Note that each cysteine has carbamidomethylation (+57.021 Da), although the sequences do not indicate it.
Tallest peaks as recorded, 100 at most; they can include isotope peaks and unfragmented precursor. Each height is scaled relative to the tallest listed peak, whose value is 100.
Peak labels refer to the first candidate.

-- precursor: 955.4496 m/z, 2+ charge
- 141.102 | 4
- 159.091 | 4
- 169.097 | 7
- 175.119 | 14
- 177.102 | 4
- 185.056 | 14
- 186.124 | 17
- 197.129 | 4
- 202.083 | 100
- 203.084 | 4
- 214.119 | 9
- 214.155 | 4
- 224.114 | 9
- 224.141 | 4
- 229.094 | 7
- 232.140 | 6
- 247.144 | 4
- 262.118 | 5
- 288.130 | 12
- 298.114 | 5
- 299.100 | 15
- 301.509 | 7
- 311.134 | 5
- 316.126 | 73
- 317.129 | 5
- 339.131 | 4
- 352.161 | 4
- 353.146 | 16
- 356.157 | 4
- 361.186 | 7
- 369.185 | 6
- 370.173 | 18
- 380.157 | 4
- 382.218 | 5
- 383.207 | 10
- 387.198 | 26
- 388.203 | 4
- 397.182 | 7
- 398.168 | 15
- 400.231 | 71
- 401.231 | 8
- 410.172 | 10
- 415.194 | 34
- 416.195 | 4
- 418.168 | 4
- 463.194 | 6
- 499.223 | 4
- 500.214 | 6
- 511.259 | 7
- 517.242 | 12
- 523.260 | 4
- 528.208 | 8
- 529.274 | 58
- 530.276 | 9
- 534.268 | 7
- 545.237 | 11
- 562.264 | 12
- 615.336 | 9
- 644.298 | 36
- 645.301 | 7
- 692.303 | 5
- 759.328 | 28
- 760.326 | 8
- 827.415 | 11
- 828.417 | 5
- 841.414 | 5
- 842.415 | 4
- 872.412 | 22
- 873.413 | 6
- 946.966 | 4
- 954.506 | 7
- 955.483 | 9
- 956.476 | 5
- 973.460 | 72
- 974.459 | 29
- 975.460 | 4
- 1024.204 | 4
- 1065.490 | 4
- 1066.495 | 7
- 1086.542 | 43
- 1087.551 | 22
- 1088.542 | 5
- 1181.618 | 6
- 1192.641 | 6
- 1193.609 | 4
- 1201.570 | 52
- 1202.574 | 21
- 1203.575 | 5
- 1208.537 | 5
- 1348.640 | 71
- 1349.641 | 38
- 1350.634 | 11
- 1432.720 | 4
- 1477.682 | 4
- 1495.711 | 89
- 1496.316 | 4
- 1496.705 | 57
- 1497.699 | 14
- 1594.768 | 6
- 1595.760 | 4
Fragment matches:
ion	m/z
int. PA-28	141.10
int. PA	169.10
y1	175.12
b2-17	185.06
int. NV-28	186.12
b2	202.08
b2+i	203.08
int. NV	214.12
int. NN	229.09
y2	232.14
int. VF	247.14
a3	288.13
b3-18	298.11
b3-17	299.10
b3	316.13
b3+i	317.13
int. NVF	361.19
y4-18	382.22
y4-17	383.21
a4	387.20
a4+i	388.20
b4-18	397.18
b4-17	398.17
y4	400.23
y4+i	401.23
int. FFD	410.17
b4	415.19
b4+i	416.20
y5-18	511.26
int. FFDI	523.26
y5	529.27
y5+i	530.28
a5	534.27
b5-17	545.24
b5	562.26
y6	644.30
y6+i	645.30
b6-17	692.30
y7	759.33
y7+i	760.33
y8	872.41
y8+i	873.41
y9	973.46
y9+i	974.46
y9+2i	975.46
y10	1086.54
y10+i	1087.55
y11	1201.57
y11+i	1202.57
y11+2i	1203.58
y12	1348.64
y12+i	1349.64
y12+2i	1350.63
y13	1495.71
y13+i	1496.71
y13+2i	1497.70
y14	1594.77
y14+i	1595.76
Peptide call: SNNVFFDITIDDEPAGR - 99%
Modifications: none | Formula: C83H124N22O30 | Share of listed intensity explained: 83% | Bond coverage: 14 of 16 | Order taken from the database: S1-N2, P14-A15

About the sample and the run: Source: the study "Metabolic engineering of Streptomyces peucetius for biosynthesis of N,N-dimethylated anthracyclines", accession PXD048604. Sample species: Streptomyces peucetius subsp. caesius. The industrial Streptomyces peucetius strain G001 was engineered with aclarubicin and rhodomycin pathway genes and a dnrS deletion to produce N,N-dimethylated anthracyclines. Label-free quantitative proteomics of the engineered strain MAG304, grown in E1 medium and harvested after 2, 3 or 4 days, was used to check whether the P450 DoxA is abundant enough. Digest: trypsin. Fragmentation was carried out by HCD, with Q Exactive HF as the instrument.